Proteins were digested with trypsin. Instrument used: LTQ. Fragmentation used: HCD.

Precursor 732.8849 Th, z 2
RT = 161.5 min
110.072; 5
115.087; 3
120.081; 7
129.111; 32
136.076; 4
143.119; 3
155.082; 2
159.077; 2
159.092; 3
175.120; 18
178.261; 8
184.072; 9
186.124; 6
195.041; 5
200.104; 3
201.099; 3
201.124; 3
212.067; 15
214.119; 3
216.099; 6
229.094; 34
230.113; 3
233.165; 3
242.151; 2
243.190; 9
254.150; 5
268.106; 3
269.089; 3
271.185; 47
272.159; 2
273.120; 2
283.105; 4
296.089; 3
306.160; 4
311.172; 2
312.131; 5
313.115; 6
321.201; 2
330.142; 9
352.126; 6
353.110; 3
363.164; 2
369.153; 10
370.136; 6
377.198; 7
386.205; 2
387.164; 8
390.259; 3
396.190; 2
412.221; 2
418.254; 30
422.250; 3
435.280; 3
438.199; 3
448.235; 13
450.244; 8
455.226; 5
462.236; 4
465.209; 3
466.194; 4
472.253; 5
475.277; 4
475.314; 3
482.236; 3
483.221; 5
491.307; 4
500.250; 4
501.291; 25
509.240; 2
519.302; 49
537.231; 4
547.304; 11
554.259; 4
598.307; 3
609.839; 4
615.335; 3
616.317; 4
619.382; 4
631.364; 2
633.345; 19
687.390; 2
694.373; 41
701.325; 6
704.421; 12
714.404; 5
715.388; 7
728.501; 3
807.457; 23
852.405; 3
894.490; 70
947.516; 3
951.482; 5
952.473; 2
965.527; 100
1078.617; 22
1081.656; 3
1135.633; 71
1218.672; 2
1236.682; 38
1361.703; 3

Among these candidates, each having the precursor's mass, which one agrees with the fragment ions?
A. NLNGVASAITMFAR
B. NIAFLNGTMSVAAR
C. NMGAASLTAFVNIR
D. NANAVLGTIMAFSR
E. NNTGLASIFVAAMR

The peptide is NNTGLASIFVAAMR (E). Matched b and y ions by option: 1 for A, 1 for B, 1 for C, 1 for D and 16 for E.

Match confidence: 99%
Annotated peaks: 175.120 -> y1 | 306.160 -> y2 | 377.198 -> y3 | 448.235 -> y4 | 547.304 -> y5 | 694.373 -> y6 | 807.457 -> y7 | 894.490 -> y8 | 965.527 -> y9 | 1078.617 -> y10 | 1135.633 -> y11 | 1236.682 -> y12 | 229.094 -> b2 | 330.142 -> b3 | 387.164 -> b4 | 500.250 -> b5 | 947.516 -> y9-H2O | 1218.672 -> y12-H2O | 609.839 -> y12-H2O++ | 212.067 -> b2-NH3 | 312.131 -> b3-H2O | 313.115 -> b3-NH3 | 369.153 -> b4-H2O | 370.136 -> b4-NH3 | 482.236 -> b5-H2O | 483.221 -> b5-NH3 | 554.259 -> b6-NH3 | 201.099 -> a2 | 472.253 -> a5 | 159.077 -> int. TG | 201.124 -> int. SI | 216.099 -> int. NT | 242.151 -> int. GLA | 254.150 -> int. TGL-H2O | 272.159 -> int. TGL | 273.120 -> int. NTG | 386.205 -> int. NTGL | 120.081 -> Imm-F